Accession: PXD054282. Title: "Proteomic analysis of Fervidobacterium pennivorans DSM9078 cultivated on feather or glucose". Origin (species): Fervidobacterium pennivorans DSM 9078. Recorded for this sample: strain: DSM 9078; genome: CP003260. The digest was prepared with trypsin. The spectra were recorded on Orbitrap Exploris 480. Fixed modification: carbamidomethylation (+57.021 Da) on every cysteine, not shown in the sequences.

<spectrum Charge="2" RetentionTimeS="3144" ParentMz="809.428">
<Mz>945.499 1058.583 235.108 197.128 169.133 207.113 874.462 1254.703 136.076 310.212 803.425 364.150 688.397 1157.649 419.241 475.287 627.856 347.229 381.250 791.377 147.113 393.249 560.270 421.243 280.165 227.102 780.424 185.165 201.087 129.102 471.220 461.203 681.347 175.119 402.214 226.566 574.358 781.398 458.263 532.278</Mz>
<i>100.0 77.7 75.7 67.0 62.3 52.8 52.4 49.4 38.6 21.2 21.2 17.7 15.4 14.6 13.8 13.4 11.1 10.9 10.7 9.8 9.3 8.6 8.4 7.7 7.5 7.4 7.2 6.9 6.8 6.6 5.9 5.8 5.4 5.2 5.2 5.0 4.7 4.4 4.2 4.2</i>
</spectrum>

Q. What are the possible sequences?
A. YAEPVIAADNVQTVK
Estimated confidence: 0.99
Could also be: -

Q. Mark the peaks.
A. [(945.499, "y9"), (1058.583, "y10"), (235.108, "b2"), (197.128, "internal-PV"), (169.133, "internal-PV-CO"), (207.113, "a2"), (874.462, "y8"), (1254.703, "y12"), (136.076, "Y immonium"), (310.212, "internal-PVI"), (803.425, "y7"), (364.150, "b3"), (688.397, "y6"), (1157.649, "y11"), (475.287, "y4"), (627.856, "y12++"), (347.229, "y3"), (381.250, "internal-PVIA"), (147.113, "y1"), (560.270, "b5"), (227.102, "internal-EP"), (201.087, "internal-AE"), (129.102, "y1-H2O"), (461.203, "b4"), (402.214, "y7++"), (574.358, "y5"), (458.263, "y4-NH3"), (532.278, "a5")]